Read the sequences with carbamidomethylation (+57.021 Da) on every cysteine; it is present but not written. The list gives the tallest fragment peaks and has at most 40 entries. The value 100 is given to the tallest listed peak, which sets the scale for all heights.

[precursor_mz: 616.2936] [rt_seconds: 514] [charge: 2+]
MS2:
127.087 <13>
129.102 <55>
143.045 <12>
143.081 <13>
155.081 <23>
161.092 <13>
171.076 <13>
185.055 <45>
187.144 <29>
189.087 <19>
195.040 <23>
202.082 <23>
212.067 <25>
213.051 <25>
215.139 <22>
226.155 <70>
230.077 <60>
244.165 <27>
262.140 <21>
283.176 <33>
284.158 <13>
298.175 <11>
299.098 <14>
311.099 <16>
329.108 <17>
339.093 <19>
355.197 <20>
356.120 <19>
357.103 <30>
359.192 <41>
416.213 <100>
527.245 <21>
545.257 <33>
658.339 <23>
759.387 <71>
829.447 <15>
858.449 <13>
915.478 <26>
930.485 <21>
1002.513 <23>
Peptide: DNSGVTLEGPKD
Certainty: 99%
PTMs: none; Chemical formula: C50H82N14O22; Monoisotopic mass: 1230.5728 Da; Precursor error: -0.1 ppm; Share of listed intensity explained: 68%; Cleavages seen: 9 of 11; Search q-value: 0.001; Precursor neutral mass: 1230.573 Da; Termini: one end was not made by the enzyme; Residues whose order the peaks leave open: D1-N2, K11-D12
Explained peaks:
262.14 y2 +KD
359.19 y3 +P
416.21 y4 +G
545.26 y5 +E
658.34 y6 +L
759.39 y7 +T
858.45 y8 +V
915.48 y9 +G
1002.51 y10 +S
230.08 b2 +DN
527.25 y5-H2O
212.07 b2-H2O
213.05 b2-NH3
299.10 b3-H2O
356.12 b4-H2O
357.10 b4-NH3
202.08 a2
127.09 int GP-CO
155.08 int GP
187.14 int TL-CO
215.14 int TL
226.16 int PK
283.18 int GPK

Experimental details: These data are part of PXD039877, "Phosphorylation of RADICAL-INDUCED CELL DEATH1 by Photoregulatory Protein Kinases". Sample: Arabidopsis thaliana. Sample details: material: recombinant GST-RCD1 protein; treatment: in vitro kinase assay with GST-PPK1; extract: TiO2 phosphopeptide enrichment. The protease here was trypsin. Fragment spectra were generated by HCD and measured on Q Exactive HF.